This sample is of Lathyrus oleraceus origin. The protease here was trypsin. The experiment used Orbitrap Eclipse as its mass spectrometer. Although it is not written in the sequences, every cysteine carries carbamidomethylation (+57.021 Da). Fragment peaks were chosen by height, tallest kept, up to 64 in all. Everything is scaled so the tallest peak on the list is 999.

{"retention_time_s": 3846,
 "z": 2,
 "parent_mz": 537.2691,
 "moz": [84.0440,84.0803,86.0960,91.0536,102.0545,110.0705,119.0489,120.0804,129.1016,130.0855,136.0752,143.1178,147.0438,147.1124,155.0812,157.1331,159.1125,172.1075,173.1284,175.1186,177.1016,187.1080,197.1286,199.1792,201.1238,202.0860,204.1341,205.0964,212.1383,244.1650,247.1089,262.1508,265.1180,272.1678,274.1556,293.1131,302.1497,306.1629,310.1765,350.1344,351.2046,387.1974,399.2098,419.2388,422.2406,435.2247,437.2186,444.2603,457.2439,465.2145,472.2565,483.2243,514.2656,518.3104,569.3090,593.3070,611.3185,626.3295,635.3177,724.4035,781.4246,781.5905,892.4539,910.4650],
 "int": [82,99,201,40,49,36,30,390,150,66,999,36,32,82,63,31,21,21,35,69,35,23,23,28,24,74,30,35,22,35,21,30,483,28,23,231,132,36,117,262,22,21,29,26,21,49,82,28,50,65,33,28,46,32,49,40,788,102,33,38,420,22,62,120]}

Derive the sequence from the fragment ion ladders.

The 2+ precursor ion, m/z 537.2691, has neutral mass 1072.524 Da.

y ions: C-terminus first, starting mass water plus a proton (19.018):
y1 147.1124: +128.0946 = K
y2 310.1765: +163.0641 = Y
y3 457.2439: +147.0674 = F
y4 514.2656: +57.0217 = G
y5 611.3185: +97.0529 = P
y6 724.4035: +113.0850 = L/I
y7 781.4246: +57.0211 = G
y8 910.4650: +129.0404 = E
From the final y ion to the whole peptide (MH+): 163.07 = Y

Take a proton (1.007) as the start and read the b series from the N-terminus:
b2 293.1131: +292.1058 = a gap consistent with E + Y
b3 350.1344: +57.0213 = G

Answer: the peptide is YEGLPGFYK, with calculated mass 1072.523 Da. Caveat: nothing in these steps tells L from I.

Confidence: 99%
Fragment ions:
- imm Y, 136.0752
- y5, 611.3185
- a2, 265.1180
- y7, 781.4246
- imm F, 120.0804
- b3, 350.1344
- b2, 293.1131
- imm L/I, 86.0960
- y1-H2O, 129.1016
- int. PGF, 302.1497
- y8, 910.4650
- y2, 310.1765
- imm K-NH3, 84.0803
- imm E-H2O, 84.0440
- y1, 147.1124
- y1-NH3, 130.0855
- int. PGFY, 465.2145
- int. PG, 155.0812
- y8-H2O, 892.4539
- y3, 457.2439
- imm E, 102.0545
- y4, 514.2656
- y6, 724.4035
- y5 2+, 306.1629
- int. GF-CO, 177.1016
- int. GF, 205.0964